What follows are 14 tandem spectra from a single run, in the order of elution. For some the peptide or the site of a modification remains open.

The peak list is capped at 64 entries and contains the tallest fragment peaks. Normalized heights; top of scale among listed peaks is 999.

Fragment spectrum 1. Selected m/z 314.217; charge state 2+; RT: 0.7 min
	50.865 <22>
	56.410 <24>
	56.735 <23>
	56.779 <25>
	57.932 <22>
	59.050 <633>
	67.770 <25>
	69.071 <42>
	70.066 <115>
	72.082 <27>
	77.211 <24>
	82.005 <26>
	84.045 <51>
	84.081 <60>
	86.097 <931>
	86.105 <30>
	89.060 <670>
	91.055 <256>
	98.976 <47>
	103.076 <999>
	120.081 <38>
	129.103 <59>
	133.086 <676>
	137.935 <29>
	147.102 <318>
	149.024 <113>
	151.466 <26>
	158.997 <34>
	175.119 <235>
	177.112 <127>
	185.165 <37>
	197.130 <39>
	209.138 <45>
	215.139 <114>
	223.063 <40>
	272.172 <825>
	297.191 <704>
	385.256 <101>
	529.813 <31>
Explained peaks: no assignments
Suggested sequence: unknown
Measured neutral mass: 626.419 Da

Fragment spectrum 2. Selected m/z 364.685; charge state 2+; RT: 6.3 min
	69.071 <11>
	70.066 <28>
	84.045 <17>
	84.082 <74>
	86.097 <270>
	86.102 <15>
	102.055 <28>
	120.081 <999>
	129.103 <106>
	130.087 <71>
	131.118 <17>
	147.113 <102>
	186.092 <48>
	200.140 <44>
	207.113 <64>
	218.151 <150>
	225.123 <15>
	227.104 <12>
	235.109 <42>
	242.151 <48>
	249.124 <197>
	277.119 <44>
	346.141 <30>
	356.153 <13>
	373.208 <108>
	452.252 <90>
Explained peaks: no assignments
Suggested sequence: no reliable match
Measured neutral mass: 727.355 Da

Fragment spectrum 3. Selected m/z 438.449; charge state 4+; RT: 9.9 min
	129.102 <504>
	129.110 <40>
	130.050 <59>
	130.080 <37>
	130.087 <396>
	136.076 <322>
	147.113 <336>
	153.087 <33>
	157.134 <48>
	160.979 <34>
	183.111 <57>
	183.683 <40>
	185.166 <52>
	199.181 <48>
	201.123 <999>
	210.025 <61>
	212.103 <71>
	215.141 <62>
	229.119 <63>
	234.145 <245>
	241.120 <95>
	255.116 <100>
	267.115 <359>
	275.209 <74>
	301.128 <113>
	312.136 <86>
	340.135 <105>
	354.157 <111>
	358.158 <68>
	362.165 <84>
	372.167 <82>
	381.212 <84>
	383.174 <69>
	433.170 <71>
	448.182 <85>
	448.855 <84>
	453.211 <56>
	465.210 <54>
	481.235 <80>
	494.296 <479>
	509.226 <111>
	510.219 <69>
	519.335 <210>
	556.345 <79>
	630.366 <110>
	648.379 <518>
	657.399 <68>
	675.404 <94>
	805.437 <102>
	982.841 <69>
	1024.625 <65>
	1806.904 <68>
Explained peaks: no assignments
Suggested sequence: no reliable match
Measured neutral mass: 1749.767 Da

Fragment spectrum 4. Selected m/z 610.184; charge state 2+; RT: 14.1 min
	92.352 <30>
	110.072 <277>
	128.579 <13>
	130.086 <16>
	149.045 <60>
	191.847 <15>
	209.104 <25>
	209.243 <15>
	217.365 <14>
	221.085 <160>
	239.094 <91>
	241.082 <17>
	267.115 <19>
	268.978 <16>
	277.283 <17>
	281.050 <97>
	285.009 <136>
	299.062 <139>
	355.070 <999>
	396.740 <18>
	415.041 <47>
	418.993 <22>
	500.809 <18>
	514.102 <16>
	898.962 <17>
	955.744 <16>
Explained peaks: no assignments
Suggested sequence: unidentified
Measured neutral mass: 1218.353 Da

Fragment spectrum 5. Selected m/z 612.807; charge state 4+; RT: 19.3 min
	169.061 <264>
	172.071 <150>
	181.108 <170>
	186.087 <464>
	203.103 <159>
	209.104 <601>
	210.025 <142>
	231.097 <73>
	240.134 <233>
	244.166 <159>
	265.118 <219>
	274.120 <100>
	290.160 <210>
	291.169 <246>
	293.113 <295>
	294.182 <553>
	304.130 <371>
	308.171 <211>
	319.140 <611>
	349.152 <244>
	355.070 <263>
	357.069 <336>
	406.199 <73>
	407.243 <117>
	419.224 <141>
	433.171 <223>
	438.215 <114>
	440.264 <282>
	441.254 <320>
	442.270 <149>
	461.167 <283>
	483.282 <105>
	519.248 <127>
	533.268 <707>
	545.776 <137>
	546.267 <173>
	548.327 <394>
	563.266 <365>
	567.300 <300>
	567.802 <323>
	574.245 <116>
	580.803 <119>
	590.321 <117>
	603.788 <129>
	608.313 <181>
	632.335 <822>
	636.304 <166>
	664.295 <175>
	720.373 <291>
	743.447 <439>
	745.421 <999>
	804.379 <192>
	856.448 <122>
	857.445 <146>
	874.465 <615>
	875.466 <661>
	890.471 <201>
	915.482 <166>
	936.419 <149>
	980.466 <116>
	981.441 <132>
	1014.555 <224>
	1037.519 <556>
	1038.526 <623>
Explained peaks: no assignments
Suggested sequence: no peptide assigned
Measured neutral mass: 2447.199 Da

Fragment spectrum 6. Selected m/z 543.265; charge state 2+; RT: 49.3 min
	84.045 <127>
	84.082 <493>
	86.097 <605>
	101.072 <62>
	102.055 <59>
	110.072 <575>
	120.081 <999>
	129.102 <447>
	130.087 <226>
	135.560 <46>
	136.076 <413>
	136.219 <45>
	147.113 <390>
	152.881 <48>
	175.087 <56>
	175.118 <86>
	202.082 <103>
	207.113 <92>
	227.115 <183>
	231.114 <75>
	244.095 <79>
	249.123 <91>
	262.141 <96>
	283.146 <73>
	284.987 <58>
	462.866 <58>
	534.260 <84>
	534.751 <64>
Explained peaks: no assignments
Suggested sequence: none found
Measured neutral mass: 1084.515 Da

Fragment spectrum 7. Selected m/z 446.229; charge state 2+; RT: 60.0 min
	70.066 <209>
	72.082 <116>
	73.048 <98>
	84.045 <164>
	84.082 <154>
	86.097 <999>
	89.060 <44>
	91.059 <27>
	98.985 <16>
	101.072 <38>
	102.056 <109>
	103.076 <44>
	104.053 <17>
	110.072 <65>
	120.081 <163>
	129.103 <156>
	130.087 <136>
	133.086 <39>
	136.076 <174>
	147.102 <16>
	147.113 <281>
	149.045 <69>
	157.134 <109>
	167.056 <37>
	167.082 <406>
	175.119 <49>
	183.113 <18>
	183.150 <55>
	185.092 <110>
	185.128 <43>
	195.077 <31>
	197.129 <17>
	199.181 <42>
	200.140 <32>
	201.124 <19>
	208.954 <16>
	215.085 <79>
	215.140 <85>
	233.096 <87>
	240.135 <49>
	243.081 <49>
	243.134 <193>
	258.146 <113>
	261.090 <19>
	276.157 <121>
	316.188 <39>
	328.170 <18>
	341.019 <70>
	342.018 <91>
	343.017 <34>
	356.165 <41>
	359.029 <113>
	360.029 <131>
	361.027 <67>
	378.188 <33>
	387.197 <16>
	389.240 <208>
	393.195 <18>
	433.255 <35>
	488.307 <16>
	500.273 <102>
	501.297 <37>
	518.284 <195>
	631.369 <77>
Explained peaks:
| m/z | ion |
|---|---|
| 147.113 | y1 +K |
| 276.157 | y2 +E |
| 389.240 | y3 +L |
| 518.284 | y4 +E |
| 631.369 | y5 +L |
| 316.188 | y5^2+ |
| 261.090 | b2 +EM |
| 129.103 | y1-H2O |
| 130.087 | y1-NH3 |
| 258.146 | y2-H2O |
| 500.273 | y4-H2O |
| 243.081 | b2-H2O |
| 356.165 | b3-H2O |
| 102.056 | a1 |
| 233.096 | a2 |
| 215.140 | int LE-CO |
| 243.134 | int LE |
| 84.045 | imm. E-H2O |
| 84.082 | imm. K-NH3 |
| 86.097 | imm. L/I |
| 104.053 | imm. M |
Suggested sequence: EMLELEK
How sure: 90%
Chemical formula: C38H66N8O14S
Measured neutral mass: 890.443 Da

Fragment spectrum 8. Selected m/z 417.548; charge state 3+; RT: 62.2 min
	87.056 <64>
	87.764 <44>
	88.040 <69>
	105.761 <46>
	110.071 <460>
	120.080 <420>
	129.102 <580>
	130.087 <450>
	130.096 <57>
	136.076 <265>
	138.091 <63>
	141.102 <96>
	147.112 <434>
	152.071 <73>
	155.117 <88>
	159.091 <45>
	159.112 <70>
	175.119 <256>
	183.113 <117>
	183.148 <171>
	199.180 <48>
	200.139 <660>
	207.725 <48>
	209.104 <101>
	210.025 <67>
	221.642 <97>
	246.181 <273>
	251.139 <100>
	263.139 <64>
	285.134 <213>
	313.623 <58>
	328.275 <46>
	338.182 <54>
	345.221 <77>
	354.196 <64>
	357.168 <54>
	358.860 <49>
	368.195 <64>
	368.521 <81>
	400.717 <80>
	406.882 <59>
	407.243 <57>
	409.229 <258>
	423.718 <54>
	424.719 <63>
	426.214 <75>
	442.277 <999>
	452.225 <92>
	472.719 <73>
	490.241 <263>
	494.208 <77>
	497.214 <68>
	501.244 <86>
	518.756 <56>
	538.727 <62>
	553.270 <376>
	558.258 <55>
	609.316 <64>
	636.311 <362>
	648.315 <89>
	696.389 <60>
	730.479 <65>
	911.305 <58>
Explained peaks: no assignments
Suggested sequence: unknown
Measured neutral mass: 1249.622 Da

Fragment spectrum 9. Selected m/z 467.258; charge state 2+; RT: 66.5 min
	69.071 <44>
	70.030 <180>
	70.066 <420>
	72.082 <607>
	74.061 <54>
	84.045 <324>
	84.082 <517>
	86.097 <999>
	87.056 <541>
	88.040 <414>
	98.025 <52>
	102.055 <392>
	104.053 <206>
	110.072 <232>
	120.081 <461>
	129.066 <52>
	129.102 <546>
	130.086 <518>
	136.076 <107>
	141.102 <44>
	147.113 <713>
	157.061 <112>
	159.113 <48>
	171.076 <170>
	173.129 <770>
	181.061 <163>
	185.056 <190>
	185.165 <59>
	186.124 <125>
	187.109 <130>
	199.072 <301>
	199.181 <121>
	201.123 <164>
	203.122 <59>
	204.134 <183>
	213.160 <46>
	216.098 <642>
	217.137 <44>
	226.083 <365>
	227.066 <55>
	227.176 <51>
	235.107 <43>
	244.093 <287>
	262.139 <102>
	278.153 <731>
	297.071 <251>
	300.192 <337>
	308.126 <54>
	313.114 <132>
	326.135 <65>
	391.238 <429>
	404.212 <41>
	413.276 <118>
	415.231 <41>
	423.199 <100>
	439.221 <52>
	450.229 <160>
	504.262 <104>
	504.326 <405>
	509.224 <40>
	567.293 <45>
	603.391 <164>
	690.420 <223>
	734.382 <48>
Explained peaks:
| m/z | ion |
|---|---|
| 147.113 | y1 +K |
| 278.153 | y2 +M |
| 391.238 | y3 +L |
| 504.326 | y4 +L |
| 603.391 | y5 +V |
| 690.420 | y6 +S |
| 244.093 | b2 +NE |
| 129.102 | y1-H2O |
| 130.086 | y1-NH3 |
| 226.083 | b2-H2O |
| 227.066 | b2-NH3 |
| 313.114 | b3-H2O |
| 87.056 | a1 |
| 216.098 | a2 |
| 159.113 | int SV-CO |
| 185.165 | int VL-CO |
| 187.109 | int SV |
| 199.181 | int LL-CO |
| 213.160 | int VL |
| 227.176 | int LL |
| 300.192 | int SVL |
| 413.276 | int SVLL |
| 72.082 | imm. V |
| 84.045 | imm. E-H2O |
| 84.082 | imm. K-NH3 |
| 86.097 | imm. L/I |
| 102.055 | imm. E |
| 104.053 | imm. M |
Suggested sequence: NESVLLMK
How sure: 95%
Chemical formula: C40H72N10O13S
Species: Helicobacter pylori
Measured neutral mass: 932.501 Da

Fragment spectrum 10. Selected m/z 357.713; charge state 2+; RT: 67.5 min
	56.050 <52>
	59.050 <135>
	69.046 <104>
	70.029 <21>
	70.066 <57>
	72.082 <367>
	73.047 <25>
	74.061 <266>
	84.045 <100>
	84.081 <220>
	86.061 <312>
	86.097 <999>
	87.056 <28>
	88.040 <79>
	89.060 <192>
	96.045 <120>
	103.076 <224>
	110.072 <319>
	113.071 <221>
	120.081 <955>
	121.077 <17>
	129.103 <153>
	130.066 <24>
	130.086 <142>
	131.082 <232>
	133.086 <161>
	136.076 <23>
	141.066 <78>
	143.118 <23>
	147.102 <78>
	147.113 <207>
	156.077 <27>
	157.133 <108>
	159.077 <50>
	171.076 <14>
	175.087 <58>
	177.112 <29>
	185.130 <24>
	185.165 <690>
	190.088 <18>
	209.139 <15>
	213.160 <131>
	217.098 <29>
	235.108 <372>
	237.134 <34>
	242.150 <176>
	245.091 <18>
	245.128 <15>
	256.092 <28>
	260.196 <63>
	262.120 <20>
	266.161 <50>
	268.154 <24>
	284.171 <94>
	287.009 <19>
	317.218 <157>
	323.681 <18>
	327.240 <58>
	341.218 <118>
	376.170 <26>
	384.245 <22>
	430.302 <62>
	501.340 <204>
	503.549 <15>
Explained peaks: no assignments
Suggested sequence: unknown
Measured neutral mass: 713.411 Da

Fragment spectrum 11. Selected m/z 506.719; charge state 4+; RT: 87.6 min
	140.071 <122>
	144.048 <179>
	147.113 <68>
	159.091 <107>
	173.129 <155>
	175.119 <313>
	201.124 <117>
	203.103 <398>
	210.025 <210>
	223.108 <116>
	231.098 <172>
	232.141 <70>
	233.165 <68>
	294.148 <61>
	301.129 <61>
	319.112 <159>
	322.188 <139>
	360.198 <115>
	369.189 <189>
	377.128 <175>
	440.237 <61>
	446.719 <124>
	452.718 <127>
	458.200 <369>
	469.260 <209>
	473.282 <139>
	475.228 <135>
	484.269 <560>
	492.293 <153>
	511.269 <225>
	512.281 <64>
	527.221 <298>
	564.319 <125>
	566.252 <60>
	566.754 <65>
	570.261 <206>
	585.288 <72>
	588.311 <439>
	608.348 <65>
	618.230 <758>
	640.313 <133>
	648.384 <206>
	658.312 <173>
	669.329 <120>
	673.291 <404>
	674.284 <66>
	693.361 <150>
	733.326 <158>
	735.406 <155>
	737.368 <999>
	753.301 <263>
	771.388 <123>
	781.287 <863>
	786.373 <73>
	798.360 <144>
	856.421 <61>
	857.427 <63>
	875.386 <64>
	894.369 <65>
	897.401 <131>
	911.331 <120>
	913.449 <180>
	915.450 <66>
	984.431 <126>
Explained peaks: no assignments
Suggested sequence: unidentified
Measured neutral mass: 2022.847 Da

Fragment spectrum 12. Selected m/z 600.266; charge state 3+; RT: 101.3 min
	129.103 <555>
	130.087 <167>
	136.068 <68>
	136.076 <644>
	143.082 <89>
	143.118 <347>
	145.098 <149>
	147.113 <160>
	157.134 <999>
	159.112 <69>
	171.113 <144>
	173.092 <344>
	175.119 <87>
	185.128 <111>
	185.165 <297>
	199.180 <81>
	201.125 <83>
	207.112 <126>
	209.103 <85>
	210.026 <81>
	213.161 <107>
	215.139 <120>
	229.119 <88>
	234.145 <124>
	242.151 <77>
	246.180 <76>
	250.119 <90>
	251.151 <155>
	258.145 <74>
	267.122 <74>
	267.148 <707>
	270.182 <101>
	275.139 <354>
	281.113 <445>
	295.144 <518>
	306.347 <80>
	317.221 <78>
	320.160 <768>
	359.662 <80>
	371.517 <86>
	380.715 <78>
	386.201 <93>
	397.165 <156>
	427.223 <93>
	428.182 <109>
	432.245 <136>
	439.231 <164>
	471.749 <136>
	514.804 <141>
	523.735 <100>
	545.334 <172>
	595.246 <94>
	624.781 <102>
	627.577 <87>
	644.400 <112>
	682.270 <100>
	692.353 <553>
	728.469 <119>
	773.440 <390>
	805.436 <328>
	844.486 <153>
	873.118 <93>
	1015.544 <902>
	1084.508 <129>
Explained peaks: no assignments
Suggested sequence: unassigned
Measured neutral mass: 1797.776 Da

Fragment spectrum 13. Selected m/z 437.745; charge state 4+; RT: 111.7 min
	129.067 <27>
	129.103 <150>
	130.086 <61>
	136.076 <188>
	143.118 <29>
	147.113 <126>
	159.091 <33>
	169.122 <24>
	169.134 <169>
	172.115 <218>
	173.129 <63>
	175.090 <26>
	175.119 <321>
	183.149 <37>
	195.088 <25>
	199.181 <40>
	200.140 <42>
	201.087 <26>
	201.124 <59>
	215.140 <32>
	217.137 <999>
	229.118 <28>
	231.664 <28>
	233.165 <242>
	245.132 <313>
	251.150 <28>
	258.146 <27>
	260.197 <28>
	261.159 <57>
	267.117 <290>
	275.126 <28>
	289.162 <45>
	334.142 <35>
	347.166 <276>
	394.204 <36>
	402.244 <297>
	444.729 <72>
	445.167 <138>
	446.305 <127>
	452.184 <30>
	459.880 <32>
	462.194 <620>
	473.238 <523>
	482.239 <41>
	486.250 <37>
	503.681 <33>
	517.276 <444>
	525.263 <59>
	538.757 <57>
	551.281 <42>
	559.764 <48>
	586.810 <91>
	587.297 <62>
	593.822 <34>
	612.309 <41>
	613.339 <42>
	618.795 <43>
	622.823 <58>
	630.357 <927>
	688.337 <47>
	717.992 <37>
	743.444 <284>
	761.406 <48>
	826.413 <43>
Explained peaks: no assignments
Suggested sequence: not identified
Measured neutral mass: 1746.951 Da

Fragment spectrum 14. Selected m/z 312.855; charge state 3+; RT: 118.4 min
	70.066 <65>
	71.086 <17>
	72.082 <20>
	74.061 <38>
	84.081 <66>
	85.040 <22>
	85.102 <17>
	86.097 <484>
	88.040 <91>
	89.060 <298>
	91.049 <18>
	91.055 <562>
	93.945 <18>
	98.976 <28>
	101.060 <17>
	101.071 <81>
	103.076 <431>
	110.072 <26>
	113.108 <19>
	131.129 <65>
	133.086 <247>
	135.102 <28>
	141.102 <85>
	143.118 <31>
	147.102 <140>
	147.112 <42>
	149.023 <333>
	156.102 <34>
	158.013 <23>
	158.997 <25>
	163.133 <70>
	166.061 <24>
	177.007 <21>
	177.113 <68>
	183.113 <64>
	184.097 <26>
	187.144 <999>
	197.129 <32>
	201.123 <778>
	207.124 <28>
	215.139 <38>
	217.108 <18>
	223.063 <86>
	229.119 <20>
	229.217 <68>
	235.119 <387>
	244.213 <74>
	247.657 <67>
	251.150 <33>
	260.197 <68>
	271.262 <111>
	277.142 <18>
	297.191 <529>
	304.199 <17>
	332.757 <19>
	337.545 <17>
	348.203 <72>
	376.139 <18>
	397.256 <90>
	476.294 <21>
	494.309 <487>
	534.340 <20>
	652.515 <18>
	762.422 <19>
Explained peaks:
| m/z | ion |
|---|---|
| 147.112 | y1 +K |
| 74.061 | y1^2+ |
| 260.197 | y2 +L |
| 397.256 | y3 +H |
| 494.309 | y4 +P |
| 247.657 | y4^2+ |
| 304.199 | y5^2+ +L |
| 229.119 | b2 +DL |
| 476.294 | y4-H2O |
| 88.040 | a1 |
| 201.123 | a2 |
| 348.203 | int LPH |
| 70.066 | imm. P |
| 84.081 | imm. K-NH3 |
| 86.097 | imm. L/I |
| 110.072 | imm. H |
Suggested sequence: DLTLPHLK
How sure: 75%
Could also be: another sequence or form (confidence 25%)
Measured neutral mass: 935.543 Da

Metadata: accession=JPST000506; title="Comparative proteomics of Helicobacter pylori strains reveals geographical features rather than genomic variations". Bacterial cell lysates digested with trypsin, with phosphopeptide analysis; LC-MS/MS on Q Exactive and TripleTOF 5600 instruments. The sample: organism: Helicobacter pylori. Protein digestion was performed with trypsin.